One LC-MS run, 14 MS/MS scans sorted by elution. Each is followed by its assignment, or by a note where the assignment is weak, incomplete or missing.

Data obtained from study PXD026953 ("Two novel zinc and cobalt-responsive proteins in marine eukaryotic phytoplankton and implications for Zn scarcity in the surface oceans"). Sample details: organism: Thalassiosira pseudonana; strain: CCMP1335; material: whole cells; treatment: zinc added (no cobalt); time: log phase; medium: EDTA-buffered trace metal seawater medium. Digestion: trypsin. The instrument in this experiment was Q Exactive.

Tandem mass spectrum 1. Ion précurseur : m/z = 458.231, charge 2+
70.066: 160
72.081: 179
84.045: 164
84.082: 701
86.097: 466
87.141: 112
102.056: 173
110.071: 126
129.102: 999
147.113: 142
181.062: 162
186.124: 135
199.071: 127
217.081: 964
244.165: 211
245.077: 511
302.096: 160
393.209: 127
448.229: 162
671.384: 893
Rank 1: DEGVDRPK (95%)
Explained intensity: 79%; Source protein: Cathepsin propeptide inhibitor domain-containing protein (THAPSDRAFT_4439, B8BZA2); Protein positions: 99-106; Residues the ladder does not order: D1-E2, V4-R6
Fragment assignments: y1-H2O = 129.102, a2 = 217.081, y6 = 671.384, imm K-NH3 = 84.082, b2 = 245.077, y2 = 244.165, imm V = 72.081, imm E = 102.056, imm E-H2O = 84.045, imm P = 70.066, b3 = 302.096, y1 = 147.113

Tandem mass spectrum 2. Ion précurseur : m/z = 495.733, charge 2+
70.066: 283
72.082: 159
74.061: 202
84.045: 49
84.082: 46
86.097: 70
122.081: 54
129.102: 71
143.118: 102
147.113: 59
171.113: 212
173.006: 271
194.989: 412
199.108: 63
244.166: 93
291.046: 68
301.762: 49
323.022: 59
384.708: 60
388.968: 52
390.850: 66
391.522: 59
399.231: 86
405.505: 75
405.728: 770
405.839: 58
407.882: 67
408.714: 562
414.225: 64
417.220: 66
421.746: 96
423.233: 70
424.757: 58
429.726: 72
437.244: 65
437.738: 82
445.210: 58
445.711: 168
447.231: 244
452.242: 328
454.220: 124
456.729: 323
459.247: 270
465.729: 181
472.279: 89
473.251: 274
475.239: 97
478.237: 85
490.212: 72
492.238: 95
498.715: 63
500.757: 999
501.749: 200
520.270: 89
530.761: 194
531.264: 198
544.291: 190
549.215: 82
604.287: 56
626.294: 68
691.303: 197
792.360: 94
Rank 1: TPTSEAC(cam)PK (90%)
Explained intensity: 16%; Source protein: 2-dehydro-3-deoxy-phosphogluconate aldolase (CTEN210_12577, A0AAD3HAD6); Protein positions: 54-62; Residues the ladder does not order: A6-C7
Fragment assignments: imm P = 70.066, a2 = 171.113, a1 = 74.061, y6 = 691.303, y4 = 475.239, y7 = 792.360, y2 = 244.166, y1-H2O = 129.102, b2 = 199.108, y1 = 147.113, y8(2+) = 445.210, y5 = 604.287, imm E-H2O = 84.045, imm K-NH3 = 84.082

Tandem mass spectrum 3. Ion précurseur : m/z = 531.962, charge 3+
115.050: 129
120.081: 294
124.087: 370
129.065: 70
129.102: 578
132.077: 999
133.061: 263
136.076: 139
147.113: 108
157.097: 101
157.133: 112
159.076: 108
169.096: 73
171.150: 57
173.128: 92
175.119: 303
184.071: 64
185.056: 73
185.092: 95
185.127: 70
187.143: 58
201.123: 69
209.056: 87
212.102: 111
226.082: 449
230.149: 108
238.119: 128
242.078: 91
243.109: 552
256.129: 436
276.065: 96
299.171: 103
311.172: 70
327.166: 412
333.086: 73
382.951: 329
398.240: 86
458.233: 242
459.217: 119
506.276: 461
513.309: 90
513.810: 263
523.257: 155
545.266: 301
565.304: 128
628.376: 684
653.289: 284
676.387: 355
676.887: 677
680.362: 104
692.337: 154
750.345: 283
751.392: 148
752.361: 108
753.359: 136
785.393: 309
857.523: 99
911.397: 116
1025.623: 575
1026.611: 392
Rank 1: NQPSAAPATKPGVSLR (90%)
Explained intensity: 31%; Source protein: Ypt1-like rab-type small G protein (THAPSDRAFT_22792, B8C362); Protein positions: 175-190; Residues the ladder does not order: N1-Q2, P3-A6, P7-A8, T9-K10, P11-L15
Fragment assignments: y6 = 628.376, y10 = 1025.623, b2 = 243.109, b2-NH3 = 226.082, internal-PSA = 256.129, internal-PSAA = 327.166, y14(2+) = 676.387, y1 = 175.119, internal-PSA-H2O = 238.119, y8 = 857.523, y10(2+) = 513.309, internal-PATK = 398.240, internal-AAPA = 311.172

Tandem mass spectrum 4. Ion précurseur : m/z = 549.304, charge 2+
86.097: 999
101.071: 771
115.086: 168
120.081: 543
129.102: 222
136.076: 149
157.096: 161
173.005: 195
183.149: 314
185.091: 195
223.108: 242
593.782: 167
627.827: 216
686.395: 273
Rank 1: SPQVAQALQR (60%)
Fragment assignments: imm L/I = 86.097, imm Q = 101.071, y6 = 686.395, b2 = 185.091, a2 = 157.096

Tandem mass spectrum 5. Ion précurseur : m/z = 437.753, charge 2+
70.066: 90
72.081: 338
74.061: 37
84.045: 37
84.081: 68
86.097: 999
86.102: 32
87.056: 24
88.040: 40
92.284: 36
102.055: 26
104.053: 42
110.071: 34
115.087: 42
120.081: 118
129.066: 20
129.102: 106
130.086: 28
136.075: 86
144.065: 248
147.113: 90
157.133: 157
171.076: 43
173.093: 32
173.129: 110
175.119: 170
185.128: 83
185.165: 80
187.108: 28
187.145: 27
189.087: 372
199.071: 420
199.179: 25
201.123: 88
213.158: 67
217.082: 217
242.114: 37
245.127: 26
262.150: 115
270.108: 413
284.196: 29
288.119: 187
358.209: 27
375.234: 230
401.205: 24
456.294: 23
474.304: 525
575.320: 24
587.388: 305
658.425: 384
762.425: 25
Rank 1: DTALVLSR (99%)
Explained intensity: 80%; Source protein: ornithine carbamoyltransferase (THAPSDRAFT_997, B8BT16); Protein positions: 132-139; Residues the ladder does not order: D1-T2
Fragment assignments: imm L/I = 86.097, y4 = 474.304, b2-H2O = 199.071, b3-H2O = 270.108, y6 = 658.425, a2 = 189.087, imm V = 72.081, y5 = 587.388, y3 = 375.234, b2 = 217.082, b3 = 288.119, y1 = 175.119, internal-AL-CO = 157.133, y2 = 262.150, internal-LS-CO = 173.129, internal-LS = 201.123, internal-AL = 185.128, internal-LV-CO = 185.165, internal-LV = 213.158, a1 = 88.040, imm T = 74.061, internal-TA = 173.093, internal-ALV = 284.196, y3-NH3 = 358.209, y2-NH3 = 245.127, b4 = 401.205, y4-H2O = 456.294

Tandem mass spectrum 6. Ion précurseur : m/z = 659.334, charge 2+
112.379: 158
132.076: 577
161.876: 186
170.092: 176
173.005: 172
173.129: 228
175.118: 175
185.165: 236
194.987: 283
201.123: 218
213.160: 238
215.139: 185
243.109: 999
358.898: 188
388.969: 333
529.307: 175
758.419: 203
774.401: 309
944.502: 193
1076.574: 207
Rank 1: NQMSVQTPGSLR (90%)
Explained intensity: 32%; Source protein: Rhodanese domain-containing protein (THAPSDRAFT_7704, B8C7A2); Protein positions: 67-78; Residues the ladder does not order: N1-Q2, S4-V5, Q6-T7, P8-L11
Fragment assignments: b2 = 243.109, y7 = 758.419, y9 = 944.502, y1 = 175.118, y5 = 529.307

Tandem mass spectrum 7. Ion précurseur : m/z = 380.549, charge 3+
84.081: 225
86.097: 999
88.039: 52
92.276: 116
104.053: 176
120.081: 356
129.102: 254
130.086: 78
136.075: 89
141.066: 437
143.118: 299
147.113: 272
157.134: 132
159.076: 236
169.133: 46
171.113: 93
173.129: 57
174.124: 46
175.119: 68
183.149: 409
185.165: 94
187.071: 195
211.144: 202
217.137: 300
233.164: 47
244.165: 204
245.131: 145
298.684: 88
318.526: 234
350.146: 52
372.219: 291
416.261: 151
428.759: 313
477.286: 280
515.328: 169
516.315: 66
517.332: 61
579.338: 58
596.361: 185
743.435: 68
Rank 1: ADPLFPARPR (99%)
Explained intensity: 53%; Source protein: 60S ribosomal protein L7a (THAPS_269961, B5YM44); Protein positions: 22-31; Residues the ladder does not order: A1-D2, P6-P9
Fragment assignments: imm L/I = 86.097, internal-PL-CO = 183.149, imm F = 120.081, y7(2+) = 428.759, y6(2+) = 372.219, y8(2+) = 477.286, a2 = 159.076, y8(3+) = 318.526, internal-PL = 211.144, b2 = 187.071, y5 = 596.361, y5(2+) = 298.684, y1 = 175.119, y6 = 743.435, y5-NH3 = 579.338, imm D = 88.039

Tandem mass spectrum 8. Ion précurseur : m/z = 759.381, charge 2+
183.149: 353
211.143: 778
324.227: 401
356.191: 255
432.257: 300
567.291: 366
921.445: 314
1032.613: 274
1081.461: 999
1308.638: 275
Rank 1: LPLIC(cam)SASEDGTVR (90%)
Explained intensity: 66%; Source protein: Beta'-coat protein (COP3, B8C0Z9); Protein positions: 278-291; Residues the ladder does not order: L1-P2, C5-D10, G11-R14
Fragment assignments: y10 = 1081.461, b2 = 211.143, b3 = 324.227, a2 = 183.149, y4 = 432.257

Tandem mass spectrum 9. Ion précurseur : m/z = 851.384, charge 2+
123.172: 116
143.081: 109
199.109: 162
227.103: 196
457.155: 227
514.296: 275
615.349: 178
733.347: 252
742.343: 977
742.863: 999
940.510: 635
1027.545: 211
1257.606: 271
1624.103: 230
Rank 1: SMPEDDSPDLTPELR (90%)
Explained intensity: 70%; Source protein: phosphoenolpyruvate carboxylase (PEPC1, W8VKT0); Protein positions: 886-900; Residues the ladder does not order: S1-M2, P3-E4, P8-L10, P12-R15
Fragment assignments: y13(2+) = 742.343, y8 = 940.510, y4 = 514.296, y11 = 1257.606, y13-H2O(2+) = 733.347, internal-PEDD = 457.155, y9 = 1027.545, internal-PE = 227.103, y5 = 615.349, internal-TP = 199.109

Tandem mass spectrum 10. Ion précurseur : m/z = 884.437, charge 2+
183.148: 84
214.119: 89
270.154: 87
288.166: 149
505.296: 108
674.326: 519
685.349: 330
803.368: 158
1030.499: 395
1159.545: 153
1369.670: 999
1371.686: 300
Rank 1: VNGQPIENIEPEC(cam)LR (90%)
Explained intensity: 78%; Source protein: RS16, ribosomal protein 16 40S small ribosomal subunit (RS16, B8BZD7); Protein positions: 31-45; Residues the ladder does not order: V1-N2, G3-Q4, P5-I6, N8-I9, P11-R15
Fragment assignments: y11 = 1369.670, y5 = 674.326, y8 = 1030.499, y11(2+) = 685.349, y6 = 803.368, y9 = 1159.545, b2 = 214.119

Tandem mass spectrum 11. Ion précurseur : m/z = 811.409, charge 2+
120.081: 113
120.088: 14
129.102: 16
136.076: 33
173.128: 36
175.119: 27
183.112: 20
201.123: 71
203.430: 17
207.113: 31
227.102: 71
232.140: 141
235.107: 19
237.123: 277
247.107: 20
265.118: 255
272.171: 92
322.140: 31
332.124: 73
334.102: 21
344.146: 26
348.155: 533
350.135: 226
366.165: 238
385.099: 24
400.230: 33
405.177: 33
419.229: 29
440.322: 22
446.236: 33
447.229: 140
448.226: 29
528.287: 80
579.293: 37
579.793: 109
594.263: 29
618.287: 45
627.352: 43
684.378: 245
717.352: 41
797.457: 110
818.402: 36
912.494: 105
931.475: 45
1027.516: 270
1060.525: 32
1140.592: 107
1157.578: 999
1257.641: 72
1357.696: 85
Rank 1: TYTVPELTVGDVDGR (99%)
Explained intensity: 60%; Source protein: Acetyl-coa carboxylase (ACC, B5YMF5); Protein positions: 1036-1050; Residues the ladder does not order: T1-Y2, G10-D11, V12-D13
Fragment assignments: y11 = 1157.578, b3-H2O = 348.155, a2 = 237.123, b2 = 265.118, b3 = 366.165, y2 = 232.140, y13 = 1357.696, b12-H2O = 1257.641, internal-TV = 201.123, internal-PE = 227.102, y9 = 931.475, y6 = 618.287, y7 = 717.352, y11(2+) = 579.293, internal-TV-CO = 173.128, y8 = 818.402, y4 = 446.236, imm Y = 136.076, y10 = 1060.525, y1 = 175.119, internal-TV-H2O = 183.112, b2-H2O = 247.107

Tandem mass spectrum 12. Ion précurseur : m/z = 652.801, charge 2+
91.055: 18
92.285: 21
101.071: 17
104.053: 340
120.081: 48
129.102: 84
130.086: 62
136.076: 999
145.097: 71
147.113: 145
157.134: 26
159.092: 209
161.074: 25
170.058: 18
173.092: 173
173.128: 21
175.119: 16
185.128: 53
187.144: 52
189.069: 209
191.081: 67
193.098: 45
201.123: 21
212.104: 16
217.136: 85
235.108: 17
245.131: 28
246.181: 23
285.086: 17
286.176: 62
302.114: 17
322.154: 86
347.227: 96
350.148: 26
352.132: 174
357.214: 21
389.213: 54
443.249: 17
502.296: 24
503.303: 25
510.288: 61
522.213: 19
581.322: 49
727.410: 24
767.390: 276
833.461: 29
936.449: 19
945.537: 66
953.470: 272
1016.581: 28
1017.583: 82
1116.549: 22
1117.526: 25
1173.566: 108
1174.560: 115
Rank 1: MGYWDAAYTVK (99%)
Explained intensity: 74%; Source protein: Ribulose bisphosphate carboxylase large chain (rbcL, A0T0N6); Protein positions: 26-36; Residues the ladder does not order: D5-A6
Fragment assignments: imm Y = 136.076, imm M = 104.053, y7 = 767.390, y8 = 953.470, b2 = 189.069, imm W = 159.092, b3 = 352.132, y1 = 147.113, y10+i = 1174.560, y10 = 1173.566, y3 = 347.227, internal-YW-CO = 322.154, y1-H2O = 129.102, y1-NH3 = 130.086, y4 = 510.288, y5 = 581.322, internal-YW = 350.148, a2 = 161.074, y2 = 246.181, y9 = 1116.549, internal-TV-CO = 173.128, internal-TV = 201.123, y8-NH3 = 936.449, internal-WD = 302.114, internal-AY = 235.108

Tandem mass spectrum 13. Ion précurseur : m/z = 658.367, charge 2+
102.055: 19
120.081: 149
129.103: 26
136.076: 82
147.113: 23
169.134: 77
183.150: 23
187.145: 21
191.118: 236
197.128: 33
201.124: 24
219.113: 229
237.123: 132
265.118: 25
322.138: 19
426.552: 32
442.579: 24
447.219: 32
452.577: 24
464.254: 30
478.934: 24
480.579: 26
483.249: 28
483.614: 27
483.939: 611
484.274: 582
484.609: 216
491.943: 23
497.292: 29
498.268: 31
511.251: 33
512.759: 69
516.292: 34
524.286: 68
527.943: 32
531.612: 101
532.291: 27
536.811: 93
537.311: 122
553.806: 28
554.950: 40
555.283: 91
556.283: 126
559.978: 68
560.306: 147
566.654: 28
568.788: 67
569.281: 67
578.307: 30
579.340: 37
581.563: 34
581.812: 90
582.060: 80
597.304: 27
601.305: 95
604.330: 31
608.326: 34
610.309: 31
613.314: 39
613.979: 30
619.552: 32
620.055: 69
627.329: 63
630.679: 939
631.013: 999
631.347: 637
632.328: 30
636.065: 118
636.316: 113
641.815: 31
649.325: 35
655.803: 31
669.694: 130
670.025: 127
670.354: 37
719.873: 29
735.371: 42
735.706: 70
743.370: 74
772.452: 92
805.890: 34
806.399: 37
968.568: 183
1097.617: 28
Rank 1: AFEPVLVLGQDK (90%)
Explained intensity: 13%; Source protein: RS16, ribosomal protein 16 40S small ribosomal subunit (RS16, B8BZD7); Protein positions: 48-59; Residues the ladder does not order: A1-F2, P4-V5, L6-V7, G9-D11
Fragment assignments: a2 = 191.118, b2 = 219.113, y9 = 968.568, imm F = 120.081, y5 = 560.306, y7 = 772.452, y4 = 447.219, y10 = 1097.617, y1-H2O = 129.103, y1 = 147.113, imm E = 102.055

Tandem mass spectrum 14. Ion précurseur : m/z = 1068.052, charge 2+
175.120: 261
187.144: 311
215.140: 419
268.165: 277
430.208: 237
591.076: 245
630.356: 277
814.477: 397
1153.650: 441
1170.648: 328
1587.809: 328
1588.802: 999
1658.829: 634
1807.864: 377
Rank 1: TLIGGSGEYSDLQAINDLLR (90%)
Explained intensity: 61%; Source protein: Proteasome subunit beta (PSB_3, B8LBU0); Protein positions: 76-95; Residues the ladder does not order: T1-L2, G4-S10, D11-Q13, A14-I15, N16-L19
Fragment assignments: y14-H2O = 1588.802, b2 = 215.140, y7 = 814.477, y17 = 1807.864, y10 = 1170.648, a2 = 187.144, y5 = 630.356, y1 = 175.120